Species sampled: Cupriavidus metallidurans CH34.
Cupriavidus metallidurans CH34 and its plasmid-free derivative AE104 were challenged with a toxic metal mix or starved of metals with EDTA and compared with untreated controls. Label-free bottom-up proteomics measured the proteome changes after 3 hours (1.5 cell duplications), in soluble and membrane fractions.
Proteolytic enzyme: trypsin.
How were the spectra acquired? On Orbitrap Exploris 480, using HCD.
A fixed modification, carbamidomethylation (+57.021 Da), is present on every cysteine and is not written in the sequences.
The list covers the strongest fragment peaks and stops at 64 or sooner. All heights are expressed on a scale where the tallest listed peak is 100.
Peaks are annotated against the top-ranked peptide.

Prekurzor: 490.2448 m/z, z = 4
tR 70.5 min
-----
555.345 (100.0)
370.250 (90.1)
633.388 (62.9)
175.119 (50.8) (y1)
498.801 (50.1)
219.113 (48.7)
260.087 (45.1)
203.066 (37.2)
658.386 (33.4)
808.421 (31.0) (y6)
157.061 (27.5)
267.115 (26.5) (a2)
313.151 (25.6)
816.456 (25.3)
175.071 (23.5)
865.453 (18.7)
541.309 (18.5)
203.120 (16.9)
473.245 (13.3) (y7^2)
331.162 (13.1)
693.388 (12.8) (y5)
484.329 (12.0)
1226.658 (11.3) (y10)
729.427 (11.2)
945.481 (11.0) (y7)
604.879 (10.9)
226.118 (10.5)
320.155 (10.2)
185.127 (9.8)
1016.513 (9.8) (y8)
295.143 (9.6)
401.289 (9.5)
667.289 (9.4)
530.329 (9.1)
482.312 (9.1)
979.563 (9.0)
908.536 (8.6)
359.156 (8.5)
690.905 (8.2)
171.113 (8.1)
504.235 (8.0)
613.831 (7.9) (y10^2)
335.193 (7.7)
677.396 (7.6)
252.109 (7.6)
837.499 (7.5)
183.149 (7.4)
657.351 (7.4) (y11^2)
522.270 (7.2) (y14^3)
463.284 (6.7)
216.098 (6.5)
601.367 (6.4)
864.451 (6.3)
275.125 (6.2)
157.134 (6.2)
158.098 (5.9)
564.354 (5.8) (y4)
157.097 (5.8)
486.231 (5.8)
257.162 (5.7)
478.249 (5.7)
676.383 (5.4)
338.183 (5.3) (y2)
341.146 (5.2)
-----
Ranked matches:
* YMVGGHSPLAHDELLYR, probability 99%
Chemical formula: C88H132N24O25S
Monoisotopic mass: 1956.9516 Da
Share of listed intensity explained: 18%
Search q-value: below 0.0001
Precursor neutral mass: 1956.950 Da
Residues the ladder does not order: Y1-V3, G4-H6, P8-L9